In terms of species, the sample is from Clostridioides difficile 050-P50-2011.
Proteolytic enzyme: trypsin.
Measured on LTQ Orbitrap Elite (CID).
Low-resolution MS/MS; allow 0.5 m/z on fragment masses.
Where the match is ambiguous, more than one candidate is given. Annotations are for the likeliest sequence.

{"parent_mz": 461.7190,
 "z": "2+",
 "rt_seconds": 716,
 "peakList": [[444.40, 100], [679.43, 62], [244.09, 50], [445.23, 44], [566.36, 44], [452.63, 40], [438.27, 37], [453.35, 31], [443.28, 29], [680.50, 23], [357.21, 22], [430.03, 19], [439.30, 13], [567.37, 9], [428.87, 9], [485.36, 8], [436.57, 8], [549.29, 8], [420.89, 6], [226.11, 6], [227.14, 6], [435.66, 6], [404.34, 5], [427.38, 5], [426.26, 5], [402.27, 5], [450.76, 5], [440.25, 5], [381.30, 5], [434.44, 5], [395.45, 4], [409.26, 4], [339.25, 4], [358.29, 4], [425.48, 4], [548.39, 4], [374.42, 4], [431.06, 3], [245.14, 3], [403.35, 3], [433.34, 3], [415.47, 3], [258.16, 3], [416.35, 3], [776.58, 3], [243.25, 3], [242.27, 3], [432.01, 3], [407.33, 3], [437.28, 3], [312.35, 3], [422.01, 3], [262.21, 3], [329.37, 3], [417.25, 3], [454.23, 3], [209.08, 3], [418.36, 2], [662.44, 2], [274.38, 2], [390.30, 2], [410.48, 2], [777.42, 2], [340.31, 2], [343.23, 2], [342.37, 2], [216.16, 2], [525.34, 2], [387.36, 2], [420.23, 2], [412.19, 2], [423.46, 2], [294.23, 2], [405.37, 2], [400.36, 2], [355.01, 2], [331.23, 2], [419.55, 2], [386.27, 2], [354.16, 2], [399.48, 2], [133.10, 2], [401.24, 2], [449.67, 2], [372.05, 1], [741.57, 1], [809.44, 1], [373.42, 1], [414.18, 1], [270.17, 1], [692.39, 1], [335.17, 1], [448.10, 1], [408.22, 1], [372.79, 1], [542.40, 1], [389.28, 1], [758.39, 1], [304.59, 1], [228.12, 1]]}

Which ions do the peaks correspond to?
381.30 y3+ +SM[+15.9949]K; 438.27 y4+ +G; 566.36 y5+ +Q; 679.43 y6+ +L; 244.09 b2+ +DQ; 357.21 b3+ +L; 485.36 b4+ +Q; 548.39 y5-H2O+; 549.29 y5-NH3+; 226.11 b2-H2O+; 339.25 b3-H2O+; 216.16 a2+; 452.63 precursor-H2O++; 358.29 b3+ isotope; 439.30 y4+ isotope; 567.37 y5+ isotope; 680.50 y6+ isotope

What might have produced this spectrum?
DQLQGSM[+15.9949]K [almost certain, 99%]

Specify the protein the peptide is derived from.
Sporulation membrane protein SpoIIIJ (oxaA1, A0AAX3GZL0), residues 162 to 169 (shared; other genes: 1).

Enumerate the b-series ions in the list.
b2, b3 and b4.

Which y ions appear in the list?
y3, y4, y5 and y6.